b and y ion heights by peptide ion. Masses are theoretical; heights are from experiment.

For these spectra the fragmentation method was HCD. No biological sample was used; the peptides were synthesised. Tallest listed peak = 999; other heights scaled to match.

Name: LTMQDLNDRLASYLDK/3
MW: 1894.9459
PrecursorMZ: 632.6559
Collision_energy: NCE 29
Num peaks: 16
147.113 60 y1
215.139 230 b2
262.140 80 y2
375.224 40 y3
483.274 20 y8++
538.287 20 y4
597.809 40 y10++
625.319 30 y5
654.351 130 y11++
696.356 20 y6
711.865 320 y12++
775.894 490 y13++
809.440 10 y7
841.414 999 y14++
891.938 529 y15++
965.541 20 y8

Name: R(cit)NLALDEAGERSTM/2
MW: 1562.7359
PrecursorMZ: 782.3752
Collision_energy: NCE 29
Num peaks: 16
150.058 20 y1
251.106 80 y2
272.135 200 b2
385.219 210 b3
456.257 100 b4
494.239 150 y4
554.751 20 y10++
623.282 40 y5
680.303 370 y6
751.340 420 y7
880.383 420 y8
995.410 959 y9
1108.494 999 y10
1179.531 779 y11
1292.615 270 y12
1406.658 110 y13

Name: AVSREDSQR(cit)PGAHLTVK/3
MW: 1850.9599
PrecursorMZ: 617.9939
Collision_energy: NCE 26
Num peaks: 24
147.113 50 y1
171.113 90 b2
246.181 10 y2
299.190 10 y5++
347.229 30 y3
373.177 20 b7++
411.745 699 y8++
437.207 80 b8++
460.313 20 y4
490.288 40 y9++
515.749 150 b9++
597.372 30 y5
597.833 20 y11++
658.315 80 b6
668.409 20 y6
696.834 20 b13++
725.430 80 y7
745.348 90 b7
803.900 30 b15++
822.483 999 y8
841.434 40 y15++
853.434 40 b16++
873.406 230 b8
1030.491 130 b9

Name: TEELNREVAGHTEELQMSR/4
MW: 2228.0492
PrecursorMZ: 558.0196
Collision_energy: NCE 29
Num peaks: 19
175.119 20 y1
231.098 250 b2
262.151 20 y2
360.140 50 b3
393.191 80 y3
521.250 80 y4
532.581 20 b14+++
565.767 20 y9++
586.285 30 y15+++
618.802 60 b11++
623.979 240 y16+++
629.796 30 y11++
634.334 30 y5
666.994 999 y17+++
710.008 370 y18+++
763.377 70 y6
798.368 70 b14++
892.419 100 y7
993.467 100 y8